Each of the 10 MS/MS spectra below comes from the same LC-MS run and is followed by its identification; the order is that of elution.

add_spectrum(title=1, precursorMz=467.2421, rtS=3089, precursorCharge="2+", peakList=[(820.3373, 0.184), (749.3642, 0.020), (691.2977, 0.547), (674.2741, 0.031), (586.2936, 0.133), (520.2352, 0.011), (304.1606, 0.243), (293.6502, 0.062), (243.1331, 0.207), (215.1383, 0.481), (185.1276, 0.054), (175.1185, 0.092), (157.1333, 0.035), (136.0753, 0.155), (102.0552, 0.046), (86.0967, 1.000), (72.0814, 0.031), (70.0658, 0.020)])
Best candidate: IAYPQGER
Est. probability: 99%
Also possible: none in contention
Chemical formula: C41H64N12O13
Explained intensity: 55%
Bonds covered: 4 of 7
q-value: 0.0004
Order not fixed by the main ion series: I1-A2, P4-G6
Annotated peaks:
- immonium L/I, 86.0967
- y2, 304.1606
- immonium Y, 136.0753
- y5, 586.2936
- y1, 175.1185
- y5^2, 293.6502
- b2, 185.1276
- immonium E, 102.0552
- a2, 157.1333
- immonium P, 70.0658

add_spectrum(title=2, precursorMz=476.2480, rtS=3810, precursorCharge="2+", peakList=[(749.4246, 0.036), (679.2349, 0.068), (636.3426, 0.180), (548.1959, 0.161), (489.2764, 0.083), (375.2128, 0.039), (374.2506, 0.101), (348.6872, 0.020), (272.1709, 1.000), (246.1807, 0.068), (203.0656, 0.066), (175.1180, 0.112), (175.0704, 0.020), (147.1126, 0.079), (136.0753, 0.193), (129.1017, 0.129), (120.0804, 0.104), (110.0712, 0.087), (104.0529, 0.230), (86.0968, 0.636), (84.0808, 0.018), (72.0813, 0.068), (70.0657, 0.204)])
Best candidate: SDLFDARK
Est. probability: 99%
Also possible: none in contention
Chemical formula: C41H66N12O14
Explained intensity: 40%
Bonds covered: 5 of 7
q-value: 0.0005
Order not fixed by the main ion series: S1-D2, A6-R7
Annotated peaks:
- immonium L/I, 86.0968
- y5, 636.3426
- y1-18, 129.1017
- immonium F, 120.0804
- y3, 374.2506
- y4, 489.2764
- y1, 147.1126
- b2, 203.0656
- y6^2, 375.2128
- y6, 749.4246
- a2, 175.0704
- immonium K-17, 84.0808

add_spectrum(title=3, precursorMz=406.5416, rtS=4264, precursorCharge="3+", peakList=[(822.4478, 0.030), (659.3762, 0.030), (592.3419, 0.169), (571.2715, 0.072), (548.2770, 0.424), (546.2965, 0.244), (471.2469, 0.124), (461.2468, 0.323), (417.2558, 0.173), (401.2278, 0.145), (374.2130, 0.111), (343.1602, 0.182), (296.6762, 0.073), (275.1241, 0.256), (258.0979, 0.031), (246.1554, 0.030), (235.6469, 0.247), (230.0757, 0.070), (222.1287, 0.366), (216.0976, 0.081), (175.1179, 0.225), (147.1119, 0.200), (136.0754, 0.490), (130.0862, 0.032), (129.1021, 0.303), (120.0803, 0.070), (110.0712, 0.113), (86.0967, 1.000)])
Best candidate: IDNLDVSSQAR
Est. probability: 99%
Also possible: none in contention
Chemical formula: C49H84N16O20
Explained intensity: 45%
Bonds covered: 7 of 10
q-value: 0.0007
Order not fixed by the main ion series: I1-N3, L4-D5
Annotated peaks:
- immonium L/I, 86.0967
- y5, 548.2770
- y4, 461.2468
- y1, 175.1179
- b3, 343.1602
- y3, 374.2130
- int SQ, 216.0976
- b5, 571.2715
- int DN, 230.0757
- y2, 246.1554

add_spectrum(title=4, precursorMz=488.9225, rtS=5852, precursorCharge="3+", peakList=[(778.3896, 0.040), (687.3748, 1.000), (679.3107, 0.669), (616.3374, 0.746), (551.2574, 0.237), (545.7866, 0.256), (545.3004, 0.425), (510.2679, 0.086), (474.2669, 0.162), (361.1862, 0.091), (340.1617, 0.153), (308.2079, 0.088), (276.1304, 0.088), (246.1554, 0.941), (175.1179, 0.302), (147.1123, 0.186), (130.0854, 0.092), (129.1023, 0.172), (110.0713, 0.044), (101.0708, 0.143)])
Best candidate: EHGVQQVAAAIDAR
Est. probability: 99%
Also possible: none in contention
Chemical formula: C61H101N21O21
Explained intensity: 85%
Bonds covered: 9 of 13
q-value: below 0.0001
Order not fixed by the main ion series: E1-Q5
Annotated peaks:
- y7, 687.3748
- y2, 246.1554
- y6, 616.3374
- b6, 679.3107
- y5, 545.3004
- y1, 175.1179
- b5, 551.2574
- y4, 474.2669
- b6^2, 340.1617
- immonium Q, 101.0708
- y3, 361.1862
- b5^2, 276.1304
- immonium H, 110.0713
- b7, 778.3896

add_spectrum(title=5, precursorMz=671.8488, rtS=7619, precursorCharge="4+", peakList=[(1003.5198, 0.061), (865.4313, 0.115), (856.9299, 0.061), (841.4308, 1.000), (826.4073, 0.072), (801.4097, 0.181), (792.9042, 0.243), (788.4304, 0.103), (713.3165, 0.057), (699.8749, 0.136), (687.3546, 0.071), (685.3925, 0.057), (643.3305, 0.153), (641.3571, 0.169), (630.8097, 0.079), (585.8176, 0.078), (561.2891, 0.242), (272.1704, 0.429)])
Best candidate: KAIQEAFSQPGELDIDRVNAQQAR
Est. probability: 90%
Also possible: none in contention
Chemical formula: C114H186N36O39
Explained intensity: 68%
Bonds covered: 8 of 23
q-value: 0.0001
Order not fixed by the main ion series: K1-A6, S8-Q9, G11-E12, I15-V18, N19-R24
Annotated peaks:
- y15^2, 841.4308
- y14^2, 792.9042
- y15^3, 561.2891
- b6, 641.3571
- y11^2, 643.3305
- y12^2, 699.8749
- b7, 788.4304
- y10^2, 585.8176
- y6, 687.3546
- b9, 1003.5198

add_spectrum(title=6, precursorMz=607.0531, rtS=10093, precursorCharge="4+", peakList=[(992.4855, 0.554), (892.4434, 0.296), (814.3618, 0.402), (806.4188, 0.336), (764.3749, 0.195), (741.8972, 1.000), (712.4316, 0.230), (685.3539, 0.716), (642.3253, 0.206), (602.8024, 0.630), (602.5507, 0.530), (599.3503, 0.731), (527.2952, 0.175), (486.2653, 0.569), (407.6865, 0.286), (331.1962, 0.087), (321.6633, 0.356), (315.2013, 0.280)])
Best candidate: QRELLEELRDSLEGDSSHSPK
Est. probability: 90%
Also possible: none in contention
Chemical formula: C100H165N31O39
Explained intensity: 69%
Bonds covered: 7 of 20
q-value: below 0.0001
Order not fixed by the main ion series: Q1-L4, L5-E7, L8-S11, G14-D15, S16-H18, S19-K21
Annotated peaks:
- b12^2, 741.8972
- b11^2, 685.3539
- prec-17^4, 602.8024
- prec-18^4, 602.5507
- y8, 814.3618
- y6^2, 321.6633
- b13^2, 806.4188
- b15^2, 892.4434
- y8^2, 407.6865
- y6, 642.3253
- y14^2, 764.3749
- b4, 527.2952
- y3, 331.1962

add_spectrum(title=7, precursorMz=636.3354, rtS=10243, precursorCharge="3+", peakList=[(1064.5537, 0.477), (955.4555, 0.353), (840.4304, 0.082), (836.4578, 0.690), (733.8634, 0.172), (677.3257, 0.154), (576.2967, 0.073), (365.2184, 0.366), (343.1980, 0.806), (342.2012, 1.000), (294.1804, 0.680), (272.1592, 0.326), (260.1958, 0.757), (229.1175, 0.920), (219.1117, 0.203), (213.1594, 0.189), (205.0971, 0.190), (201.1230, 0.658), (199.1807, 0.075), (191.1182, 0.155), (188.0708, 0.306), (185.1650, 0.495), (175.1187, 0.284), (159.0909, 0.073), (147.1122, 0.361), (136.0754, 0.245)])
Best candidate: LDLVISDSPMPNHLDIK
Est. probability: 99%
Also possible: none in contention
Chemical formula: C84H139N21O27S
Explained intensity: 59%
Bonds covered: 9 of 16
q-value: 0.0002
Order not fixed by the main ion series: L1-D2, S6-D7, P9-M10, P11-D15
Annotated peaks:
- b3, 342.2012
- b2, 229.1175
- y2, 260.1958
- y7, 836.4578
- a2, 201.1230
- int LV-28, 185.1650
- y9, 1064.5537
- y1, 147.1122
- int LV, 213.1594
- y13^2, 733.8634
- y12^2, 677.3257
- y10^2, 576.2967

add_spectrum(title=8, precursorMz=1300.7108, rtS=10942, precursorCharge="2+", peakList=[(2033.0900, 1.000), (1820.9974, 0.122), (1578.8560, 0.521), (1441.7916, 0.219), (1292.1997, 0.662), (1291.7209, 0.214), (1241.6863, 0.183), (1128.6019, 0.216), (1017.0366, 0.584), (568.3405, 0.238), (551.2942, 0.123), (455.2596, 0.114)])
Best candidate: IAGVNIPDNKHTVISLTYIYGVGR
Est. probability: 90%
Also possible: none in contention
Chemical formula: C118H190N32O34
Explained intensity: 100%
Bonds covered: 8 of 23
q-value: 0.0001
Order not fixed by the main ion series: I1-N5, P7-D8, N9-K10, T12-V13, S15-I19, Y20-R24
Annotated peaks:
- y18, 2033.0900
- prec-17^2, 1292.1997
- y18^2, 1017.0366
- y14, 1578.8560
- b6, 568.3405
- y13, 1441.7916
- y10, 1128.6019
- prec-18^2, 1291.7209
- y11, 1241.6863
- y5, 551.2942
- y16, 1820.9974
- b5, 455.2596

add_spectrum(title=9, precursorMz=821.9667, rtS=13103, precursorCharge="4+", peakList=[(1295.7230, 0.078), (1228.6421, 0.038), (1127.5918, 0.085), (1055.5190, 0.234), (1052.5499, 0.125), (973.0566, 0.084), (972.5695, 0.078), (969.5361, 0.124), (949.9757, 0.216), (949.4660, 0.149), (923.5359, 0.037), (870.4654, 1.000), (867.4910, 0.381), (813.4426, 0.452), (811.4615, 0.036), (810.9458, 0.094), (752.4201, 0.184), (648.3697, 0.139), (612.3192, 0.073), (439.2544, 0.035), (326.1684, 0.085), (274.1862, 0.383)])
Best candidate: ADKKAQLVIEGAAPVELPILTGTVGPDVIDVR
Est. probability: 90%
Also possible: none in contention
Chemical formula: C147H250N38O46
Explained intensity: 72%
Bonds covered: 10 of 31
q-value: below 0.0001
Order not fixed by the main ion series: A1-A13, P14-E16, P18-I19, G22-T23, P26-D30, V31-R32
Annotated peaks:
- y8, 870.4654
- y7, 813.4426
- y2, 274.1862
- b17^2, 867.4910
- b13^2, 648.3697
- y9, 969.5361
- b16^2, 810.9458
- int PVE, 326.1684
- y11, 1127.5918
- b13, 1295.7230
- b19^2, 972.5695
- y12, 1228.6421
- int PVEL, 439.2544

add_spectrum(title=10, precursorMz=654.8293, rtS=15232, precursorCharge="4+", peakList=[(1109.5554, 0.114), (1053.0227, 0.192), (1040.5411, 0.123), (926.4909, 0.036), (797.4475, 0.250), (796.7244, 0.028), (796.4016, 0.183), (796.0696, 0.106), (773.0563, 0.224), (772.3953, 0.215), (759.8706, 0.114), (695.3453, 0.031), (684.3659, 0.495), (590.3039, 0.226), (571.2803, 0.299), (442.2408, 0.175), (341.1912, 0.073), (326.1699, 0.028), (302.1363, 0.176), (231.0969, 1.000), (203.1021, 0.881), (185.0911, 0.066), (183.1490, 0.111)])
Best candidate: TEAPLDIDRLSSFMNELLETHGK
Est. probability: 99%
Also possible: none in contention
Chemical formula: C113H182N30O39S
Explained intensity: 84%
Bonds covered: 11 of 22
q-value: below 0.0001
Order not fixed by the main ion series: T1-E2, D6-M14, H21-K23
Annotated peaks:
- b2, 231.0969
- a2, 203.1021
- y6, 684.3659
- y5, 571.2803
- y7, 797.4475
- y20^3, 772.3953
- y18^2, 1053.0227
- y21^3+i, 796.4016
- b3, 302.1363
- y4, 442.2408
- y9, 1040.5411
- y19^2, 1109.5554
- y21^3, 796.0696
- y3, 341.1912
- y8, 926.4909
- int PLD, 326.1699

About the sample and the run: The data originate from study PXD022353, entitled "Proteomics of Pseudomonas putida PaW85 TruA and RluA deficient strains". Sample from Pseudomonas putida KT2440. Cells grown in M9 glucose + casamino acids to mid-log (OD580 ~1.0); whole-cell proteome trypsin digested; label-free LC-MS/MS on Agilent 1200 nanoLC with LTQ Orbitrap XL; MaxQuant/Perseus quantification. Recorded for this sample: strain: PaW85 (KT2440 isogenic); material: whole cells; genotype: rluA deletion; medium: M9 glucose + casamino acids; time: mid-log phase. Enzyme used for proteolysis: trypsin. Tandem mass spectra were obtained on LTQ Orbitrap XL.